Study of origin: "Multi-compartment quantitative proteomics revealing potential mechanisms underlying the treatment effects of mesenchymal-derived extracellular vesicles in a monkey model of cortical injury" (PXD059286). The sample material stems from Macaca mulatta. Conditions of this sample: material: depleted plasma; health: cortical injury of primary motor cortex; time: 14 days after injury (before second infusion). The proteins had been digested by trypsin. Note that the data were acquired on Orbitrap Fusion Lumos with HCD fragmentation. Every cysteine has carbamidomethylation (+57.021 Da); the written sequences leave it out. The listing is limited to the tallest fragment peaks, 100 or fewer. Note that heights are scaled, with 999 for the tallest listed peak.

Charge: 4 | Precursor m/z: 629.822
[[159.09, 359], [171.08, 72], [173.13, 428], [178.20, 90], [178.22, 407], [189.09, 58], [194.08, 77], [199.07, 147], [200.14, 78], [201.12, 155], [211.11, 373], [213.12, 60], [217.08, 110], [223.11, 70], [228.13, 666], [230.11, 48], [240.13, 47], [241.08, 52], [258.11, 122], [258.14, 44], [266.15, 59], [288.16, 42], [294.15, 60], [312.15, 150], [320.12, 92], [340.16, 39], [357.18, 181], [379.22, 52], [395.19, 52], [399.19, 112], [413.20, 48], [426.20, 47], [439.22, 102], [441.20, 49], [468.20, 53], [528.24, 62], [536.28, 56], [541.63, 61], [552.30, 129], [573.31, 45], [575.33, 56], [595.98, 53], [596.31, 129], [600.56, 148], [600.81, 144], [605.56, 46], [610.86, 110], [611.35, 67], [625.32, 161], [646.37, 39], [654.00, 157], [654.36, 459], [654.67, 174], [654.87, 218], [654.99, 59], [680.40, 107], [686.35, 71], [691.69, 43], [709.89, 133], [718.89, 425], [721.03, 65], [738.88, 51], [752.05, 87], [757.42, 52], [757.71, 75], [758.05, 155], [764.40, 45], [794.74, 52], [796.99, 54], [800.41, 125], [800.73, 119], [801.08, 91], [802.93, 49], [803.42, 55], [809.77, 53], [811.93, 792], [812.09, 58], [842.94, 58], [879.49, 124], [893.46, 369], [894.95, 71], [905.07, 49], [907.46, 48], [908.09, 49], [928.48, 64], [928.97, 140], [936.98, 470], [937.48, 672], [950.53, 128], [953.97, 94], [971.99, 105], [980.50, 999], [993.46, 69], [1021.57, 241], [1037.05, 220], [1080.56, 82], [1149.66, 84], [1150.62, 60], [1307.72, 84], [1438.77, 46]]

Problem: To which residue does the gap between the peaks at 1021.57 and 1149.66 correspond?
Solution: The gap equals 128.09 and corresponds to lysine (K), which has a residue mass of 128.09.

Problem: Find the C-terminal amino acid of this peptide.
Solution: Residue: lysine (K).

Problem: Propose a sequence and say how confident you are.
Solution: VQESLSSYWESAKAAAQKLYEK (almost certain, 99%)

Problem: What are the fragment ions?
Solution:
  439.22 y3
  552.30 y4
  680.40 y5
  879.49 y7
  950.53 y8
  1021.57 y9
  1149.66 y10
  575.33 y10++
  610.86 y11++
  718.89 y13++
  811.93 y14++
  541.63 y14+++
  893.46 y15++
  595.98 y15+++
  936.98 y16++
  980.50 y17++
  654.00 y17+++
  1037.05 y18++
  691.69 y18+++
  1080.56 y19++
  228.13 b2
  357.18 b3
  258.14 y2-H2O
  709.89 y13-H2O++
  802.93 y14-H2O++
  803.42 y14-NH3++
  971.99 y17-NH3++
  211.11 b2-NH3
  426.20 b4-H2O
  200.14 a2
  625.32 prec-H2O++++
  173.13 internal SL-CO
  189.09 internal ES-CO
  199.07 internal ES-H2O
  201.12 internal SL
  217.08 internal ES
  230.11 internal QE-CO
  258.11 internal QE
  288.16 internal SLS
  159.09 imm. W
  937.48 y16++ isotope

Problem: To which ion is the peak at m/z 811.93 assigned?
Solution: The peak at m/z 811.93 is the ion y14++, which here means the last 14 residues (WESAKAAAQKLYEK), charge 2+.

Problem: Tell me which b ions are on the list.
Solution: b2 and b3.